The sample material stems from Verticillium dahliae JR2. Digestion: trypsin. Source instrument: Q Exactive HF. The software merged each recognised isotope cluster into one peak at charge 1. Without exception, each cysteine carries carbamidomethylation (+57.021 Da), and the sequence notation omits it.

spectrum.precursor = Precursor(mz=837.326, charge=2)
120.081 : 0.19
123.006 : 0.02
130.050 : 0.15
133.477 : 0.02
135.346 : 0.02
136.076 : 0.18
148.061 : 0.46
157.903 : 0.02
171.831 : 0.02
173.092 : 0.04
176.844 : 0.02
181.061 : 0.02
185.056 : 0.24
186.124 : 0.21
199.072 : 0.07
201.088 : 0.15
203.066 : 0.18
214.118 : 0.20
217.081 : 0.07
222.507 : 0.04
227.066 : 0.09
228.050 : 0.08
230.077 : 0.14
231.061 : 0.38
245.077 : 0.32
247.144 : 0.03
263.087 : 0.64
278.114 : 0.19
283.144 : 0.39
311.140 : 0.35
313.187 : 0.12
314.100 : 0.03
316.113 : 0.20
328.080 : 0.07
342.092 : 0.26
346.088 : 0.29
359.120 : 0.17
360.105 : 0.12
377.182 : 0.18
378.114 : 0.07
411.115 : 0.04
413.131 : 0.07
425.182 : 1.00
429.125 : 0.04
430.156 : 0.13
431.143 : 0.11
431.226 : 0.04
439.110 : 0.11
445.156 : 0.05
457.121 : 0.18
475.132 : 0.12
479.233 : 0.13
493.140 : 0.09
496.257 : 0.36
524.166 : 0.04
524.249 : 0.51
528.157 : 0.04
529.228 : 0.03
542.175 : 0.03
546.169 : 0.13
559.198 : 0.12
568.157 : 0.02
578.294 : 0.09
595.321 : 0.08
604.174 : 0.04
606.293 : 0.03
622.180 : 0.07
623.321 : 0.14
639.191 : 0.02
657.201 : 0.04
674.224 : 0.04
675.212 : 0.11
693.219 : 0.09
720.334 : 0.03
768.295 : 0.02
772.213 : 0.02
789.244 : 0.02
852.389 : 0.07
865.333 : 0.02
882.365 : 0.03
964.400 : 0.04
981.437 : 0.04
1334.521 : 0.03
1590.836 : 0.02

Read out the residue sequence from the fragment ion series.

From precursor m/z 837.326 and charge 2+, the neutral mass comes to 1672.637 Da.

y ladder as read from the C-terminus, with water plus a proton (19.018) as the base:
y1 148.061: +129.043 = E
y2 263.087: +115.026 = D
y3 378.114: +115.027 = D
y4 493.140: +115.026 = D
y5 622.180: +129.040 = E
y6 693.219: +71.039 = A
Between the last y ion and the whole peptide (MH+): 980.43 = a gap (residues unknown)

b series, N-terminal residue first, counted from a proton (1.007):
b2 311.140: +310.133 = tentatively F + Y, order unknown
b3 425.182: +114.042 = N
b4 524.249: +99.067 = V
b5 623.321: +99.072 = V
b7 852.389: +229.068 = tentatively D + N, order unknown
b8 981.437: +129.048 = E

So far the sequence reads {310.133}NVV{229.068}EAEDDDE, with masses in place of the unread parts.

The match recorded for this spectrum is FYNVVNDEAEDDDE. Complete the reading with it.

FY weighs 310.132, for the gap of 310.133.
ND weighs 229.070, for the gap of 229.068.
The whole peptide comes to 1672.638 Da, against 1672.637 measured.

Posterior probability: 99%
Peak identities: 120.081 (imm F) | 130.050 (y1-H2O+) | 136.076 (imm Y) | 148.061 (y1+) | 173.092 (internal EA-CO) | 186.124 (internal NV-CO) | 201.088 (internal EA) | 203.066 (internal DD-CO) | 214.118 (internal NV) | 230.077 (internal ND) | 231.061 (internal DD) | 245.077 (y2-H2O+) | 263.087 (y2+) | 278.114 (internal YN) | 283.144 (a2+) | 311.140 (b2+) | 313.187 (internal NVV) | 316.113 (internal DEA) | 346.088 (internal DDD) | 359.120 (internal NDE) | 360.105 (y3-H2O+) | 377.182 (internal YNV) | 378.114 (y3+) | 425.182 (b3+) | 430.156 (internal NDEA) | 431.143 (internal AEDD) | 445.156 (internal DEAE) | 475.132 (y4-H2O+) | 493.140 (y4+) | 496.257 (a4+) | 524.249 (b4+) | 595.321 (a5+) | 604.174 (y5-H2O+) | 606.293 (b5-NH3+) | 622.180 (y5+) | 623.321 (b5+) | 675.212 (y6-H2O+) | 693.219 (y6+) | 720.334 (b6-NH3+) | 852.389 (b7+) | 964.400 (b8-NH3+) | 981.437 (b8+)